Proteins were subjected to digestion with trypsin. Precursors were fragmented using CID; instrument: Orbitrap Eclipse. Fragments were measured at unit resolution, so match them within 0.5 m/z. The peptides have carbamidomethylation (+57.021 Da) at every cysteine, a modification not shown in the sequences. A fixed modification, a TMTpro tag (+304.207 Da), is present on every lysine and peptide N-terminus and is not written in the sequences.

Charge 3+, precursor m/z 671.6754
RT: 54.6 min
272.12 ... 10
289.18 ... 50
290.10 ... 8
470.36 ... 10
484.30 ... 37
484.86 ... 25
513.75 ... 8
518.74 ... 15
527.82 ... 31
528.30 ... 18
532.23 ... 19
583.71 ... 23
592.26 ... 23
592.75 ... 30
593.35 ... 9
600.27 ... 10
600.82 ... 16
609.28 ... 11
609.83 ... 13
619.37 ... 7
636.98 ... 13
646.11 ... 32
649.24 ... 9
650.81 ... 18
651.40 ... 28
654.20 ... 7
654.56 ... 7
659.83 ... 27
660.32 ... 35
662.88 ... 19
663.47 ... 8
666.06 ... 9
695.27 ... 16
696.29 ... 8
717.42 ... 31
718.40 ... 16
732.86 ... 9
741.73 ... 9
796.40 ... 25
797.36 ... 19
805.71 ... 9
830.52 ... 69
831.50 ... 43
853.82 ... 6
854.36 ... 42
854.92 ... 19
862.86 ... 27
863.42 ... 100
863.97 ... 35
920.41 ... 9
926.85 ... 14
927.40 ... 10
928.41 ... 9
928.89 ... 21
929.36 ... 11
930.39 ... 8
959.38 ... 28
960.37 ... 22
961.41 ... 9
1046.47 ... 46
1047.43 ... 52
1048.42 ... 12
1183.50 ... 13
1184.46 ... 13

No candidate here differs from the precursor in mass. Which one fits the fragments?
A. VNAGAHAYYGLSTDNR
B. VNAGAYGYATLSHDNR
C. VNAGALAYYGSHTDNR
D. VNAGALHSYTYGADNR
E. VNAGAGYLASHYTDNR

D, which is VNAGALHSYTYGADNR.

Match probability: 99%
Explained peaks: 272.12: y2-NH3, 289.18: y2, 484.30: b7^2+, 527.82: b8^2+, 532.23: y5, 592.75: y10^2+, 609.83: b9^2+, 660.32: b10^2+, 695.27: y6, 696.29: y6 isotope, 717.42: b5, 718.40: b5 isotope, 741.73: b11^2+, 796.40: y7, 805.71: b13^2+ or y15^2+, 830.52: b6, 831.50: b6 isotope, 853.82: b14-H2O^2+, 863.42: b14^2+, 959.38: y8, 1046.47: y9, 1183.50: y10